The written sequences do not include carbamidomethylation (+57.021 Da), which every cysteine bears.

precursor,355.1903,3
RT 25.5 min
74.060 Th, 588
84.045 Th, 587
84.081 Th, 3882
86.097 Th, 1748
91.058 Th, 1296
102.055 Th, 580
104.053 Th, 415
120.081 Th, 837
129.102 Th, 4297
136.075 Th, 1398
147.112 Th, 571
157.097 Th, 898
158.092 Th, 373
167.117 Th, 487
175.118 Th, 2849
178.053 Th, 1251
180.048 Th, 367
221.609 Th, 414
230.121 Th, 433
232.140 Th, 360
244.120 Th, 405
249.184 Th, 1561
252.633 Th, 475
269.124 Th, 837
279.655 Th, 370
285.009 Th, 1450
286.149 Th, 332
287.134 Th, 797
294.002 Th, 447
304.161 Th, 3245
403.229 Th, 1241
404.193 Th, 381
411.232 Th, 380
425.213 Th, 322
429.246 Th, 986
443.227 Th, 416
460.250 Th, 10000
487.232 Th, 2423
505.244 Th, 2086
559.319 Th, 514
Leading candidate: KMSGTVGVER
Match probability: 0.99
Other contenders: none
Chemical formula: C43H78N14O15S | Calculated monoisotopic mass: 1062.5492 Da | Explained intensity: 69% | Cleavages seen: 6 of 9 | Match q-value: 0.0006 | Measured neutral mass: 1062.549 Da | Order not shown by the fragments: K1-G4
Marked peaks:
ion	m/z
T immonium	74.06
E-H2O immonium	84.05
K-NH3 immonium	84.08
E immonium	102.06
M immonium	104.05
int(VG-CO)	129.10
int(VG)	157.10
y1-NH3	158.09
y1	175.12
b5-H2O++	244.12
y2-H2O	286.15
y2-NH3	287.13
y2	304.16
y3	403.23
b4	404.19
y4-NH3	443.23
y4	460.25
b5-H2O	487.23
b5	505.24
y5	559.32

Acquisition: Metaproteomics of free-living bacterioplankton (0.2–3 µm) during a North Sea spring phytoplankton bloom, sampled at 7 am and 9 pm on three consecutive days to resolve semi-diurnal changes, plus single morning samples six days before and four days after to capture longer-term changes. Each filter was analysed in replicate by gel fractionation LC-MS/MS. Experimental condition: organism: bacterioplankton community (unclassified bacteria); material: seawater, 0.2-3 µm filter fraction (free-living bacteria); setting: coastal North Sea, 1 m depth, spring phytoplankton bloom; time: sampling day 7; time of day: 9 pm (late); fraction: gel slice 20. Proteolysis was carried out with trypsin. Instrument: Q Exactive (fragmentation by HCD).